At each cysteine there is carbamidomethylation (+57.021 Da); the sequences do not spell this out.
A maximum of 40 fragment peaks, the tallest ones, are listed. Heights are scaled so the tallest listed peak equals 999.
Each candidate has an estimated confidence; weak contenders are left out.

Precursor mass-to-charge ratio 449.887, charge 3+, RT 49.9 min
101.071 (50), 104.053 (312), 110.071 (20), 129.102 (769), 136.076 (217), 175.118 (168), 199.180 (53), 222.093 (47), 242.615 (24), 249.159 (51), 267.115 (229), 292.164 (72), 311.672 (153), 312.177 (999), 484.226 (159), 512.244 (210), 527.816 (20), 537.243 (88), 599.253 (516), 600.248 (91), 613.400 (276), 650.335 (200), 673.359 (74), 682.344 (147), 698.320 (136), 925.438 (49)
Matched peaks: immonium M (104.053); immonium H (110.071); immonium Y (136.076); y(1) (175.118); y(4) 2+ (242.615); a(2) (267.115); internal YK (292.164); y(2) (312.177); y(4) (484.226); b(4) (537.243); y(5) (599.253); b(5) (650.335); y(6) (698.320); y(8) (925.438)
First choice: MYKNIVDGDHR 0.99
Formula: C57H90N18O18S; Calculated monoisotopic mass: 1346.6401 Da; Intensity explained: 62%; Bond coverage: 7 of 10; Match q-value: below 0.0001; Measured neutral mass: 1346.639 Da; Stretches of unproven order: M1-K3, G8-D9

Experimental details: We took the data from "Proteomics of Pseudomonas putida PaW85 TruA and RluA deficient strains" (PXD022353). The origin of the sample is Pseudomonas putida KT2440. Recorded for this sample: strain: PaW85 (KT2440 isogenic); material: whole cells; genotype: rluA deletion; medium: M9 glucose + casamino acids; time: mid-log phase. The protein sample was treated with trypsin for digestion. Recorded on LTQ Orbitrap XL.